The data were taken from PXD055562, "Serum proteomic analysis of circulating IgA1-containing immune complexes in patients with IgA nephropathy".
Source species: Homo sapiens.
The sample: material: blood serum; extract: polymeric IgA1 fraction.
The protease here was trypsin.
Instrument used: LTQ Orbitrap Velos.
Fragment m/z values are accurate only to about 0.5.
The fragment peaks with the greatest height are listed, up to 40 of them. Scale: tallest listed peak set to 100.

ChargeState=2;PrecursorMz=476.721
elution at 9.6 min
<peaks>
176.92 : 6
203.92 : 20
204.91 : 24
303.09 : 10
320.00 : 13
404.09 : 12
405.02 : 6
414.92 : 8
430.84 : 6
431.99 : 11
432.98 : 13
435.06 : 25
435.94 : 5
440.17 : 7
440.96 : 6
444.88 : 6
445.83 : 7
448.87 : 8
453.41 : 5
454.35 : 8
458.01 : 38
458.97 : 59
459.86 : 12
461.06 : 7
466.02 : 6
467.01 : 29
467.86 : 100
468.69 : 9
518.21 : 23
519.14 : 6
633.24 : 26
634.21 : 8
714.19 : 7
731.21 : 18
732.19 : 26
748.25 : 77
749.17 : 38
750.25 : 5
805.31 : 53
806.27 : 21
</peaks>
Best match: GDFDNLSGK (0.95)
Formula: C40H61N11O16
Calculated monoisotopic mass: 951.4298 Da
Cleavages seen: 5 of 8
From protein: DnaJ homolog subfamily C member 28 (DNAJC28, Q9NX36)
Taxon: Homo sapiens
Observed mass: 951.427 Da
Order taken from the database: G1-F3, L6-S7
Labelled peaks:
<peaks>
176.92 : 6 <?>
203.92 : 20 <y2>
204.91 : 24 <?>
303.09 : 10 <?>
320.00 : 13 <b3>
404.09 : 12 <y4>
405.02 : 6 <?>
414.92 : 8 <?>
430.84 : 6 <?>
431.99 : 11 <?>
432.98 : 13 <?>
435.06 : 25 <b4>
435.94 : 5 <b4 iso1>
440.17 : 7 <?>
440.96 : 6 <?>
444.88 : 6 <?>
445.83 : 7 <?>
448.87 : 8 <?>
453.41 : 5 <?>
454.35 : 8 <?>
458.01 : 38 <?>
458.97 : 59 <?>
459.86 : 12 <?>
461.06 : 7 <?>
466.02 : 6 <?>
467.01 : 29 <?>
467.86 : 100 <p-H2O^2>
468.69 : 9 <?>
518.21 : 23 <y5>
519.14 : 6 <y5 iso1>
633.24 : 26 <y6>
634.21 : 8 <y6 iso1>
714.19 : 7 <?>
731.21 : 18 <b7-H2O>
732.19 : 26 <b7-NH3>
748.25 : 77 <?>
749.17 : 38 <?>
750.25 : 5 <?>
805.31 : 53 <?>
806.27 : 21 <b8>
</peaks>